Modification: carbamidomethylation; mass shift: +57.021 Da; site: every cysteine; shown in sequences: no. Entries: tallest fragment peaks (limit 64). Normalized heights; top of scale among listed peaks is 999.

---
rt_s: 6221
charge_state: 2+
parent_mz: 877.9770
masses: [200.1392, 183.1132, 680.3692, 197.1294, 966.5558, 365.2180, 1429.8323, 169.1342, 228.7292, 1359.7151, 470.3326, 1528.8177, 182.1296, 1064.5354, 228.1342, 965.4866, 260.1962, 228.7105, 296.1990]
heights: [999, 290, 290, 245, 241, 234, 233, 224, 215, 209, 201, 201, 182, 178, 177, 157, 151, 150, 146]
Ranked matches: {"QVPAPVVVAQES[+79.9663]PILK": "probable"}
Calculated monoisotopic mass: 1753.9379 Da; Precursor error: +0.9 ppm; Share of listed intensity explained: 72%; Bond coverage: 5 of 15; Observed mass: 1753.939 Da; Order not shown by the fragments: Q1-V2, P3-A4, P5-V7, V8-S12, P13-I14, L15-K16
Fragment ions:
- a2, 200.1392
- y12++, 680.3692
- int VP, 197.1294
- y9-H3PO4, 966.5558
- int VPAP, 365.2180
- y14-H3PO4, 1429.8323
- int VP-CO, 169.1342
- y12, 1359.7151
- y4, 470.3326
- y9, 1064.5354
- b2, 228.1342
- y2, 260.1962

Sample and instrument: This one is from Caenorhabditis elegans. The sample: material: whole animals, neuronal proteins labelled by TurboID; genotype: pan-neuronal pkc-1(A160E) gain of function; pan-neuronal TurboID; time: young adult; extract: streptavidin-enriched proteins, phosphopeptides. For digestion, trypsin was used. MS2 spectra: HCD, acquired on Q Exactive HF.